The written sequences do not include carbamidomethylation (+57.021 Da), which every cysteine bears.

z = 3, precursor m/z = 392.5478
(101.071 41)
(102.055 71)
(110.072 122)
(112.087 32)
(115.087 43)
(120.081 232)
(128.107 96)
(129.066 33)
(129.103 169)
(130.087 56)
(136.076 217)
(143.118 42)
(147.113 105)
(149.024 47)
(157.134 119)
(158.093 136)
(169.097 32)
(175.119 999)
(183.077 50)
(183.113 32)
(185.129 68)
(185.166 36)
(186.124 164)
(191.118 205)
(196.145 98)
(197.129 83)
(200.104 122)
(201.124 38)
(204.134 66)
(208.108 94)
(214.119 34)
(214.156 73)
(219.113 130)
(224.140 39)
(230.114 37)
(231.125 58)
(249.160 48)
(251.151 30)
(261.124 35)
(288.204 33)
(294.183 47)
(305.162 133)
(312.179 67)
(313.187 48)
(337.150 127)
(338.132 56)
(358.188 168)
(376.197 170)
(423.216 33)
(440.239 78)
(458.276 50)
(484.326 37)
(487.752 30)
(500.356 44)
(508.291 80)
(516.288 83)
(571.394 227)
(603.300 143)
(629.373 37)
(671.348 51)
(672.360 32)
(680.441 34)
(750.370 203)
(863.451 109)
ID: LAQIFYQHR (0.99)
Modified residues: none; Chemical formula: C55H82N16O13; Error: -2.7 ppm; Backbone bonds with an ion: 7 of 8; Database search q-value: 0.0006; Protein match: ADP-heptose--LPS heptosyltransferase II, putative (VC_0223, Q9KVC3); Position in protein: 111-119; Taxon: Vibrio cholerae; Neutral mass: 1174.622 Da
Ions assigned: 101.071 (imm Q), 110.072 (imm H), 112.087 (imm R-NH3), 120.081 (imm F), 136.076 (imm Y), 157.134 (a2), 158.093 (y1-NH3), 175.119 (y1), 185.129 (b2), 200.104 (internal-AQ), 312.179 (y2), 313.187 (b3), 423.216 (y3-NH3), 440.239 (y3), 487.752 (y7-NH3++), 603.300 (y4), 750.370 (y5), 863.451 (y6)

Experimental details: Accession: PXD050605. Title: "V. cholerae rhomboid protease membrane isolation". This sample is of Vibrio cholerae O1 biovar El Tor str. N16961 origin. Experimental condition: strain: N16961; material: membrane fraction; fraction: gel band 10. The protease used was trypsin. Acquisition was done on Orbitrap Fusion Lumos.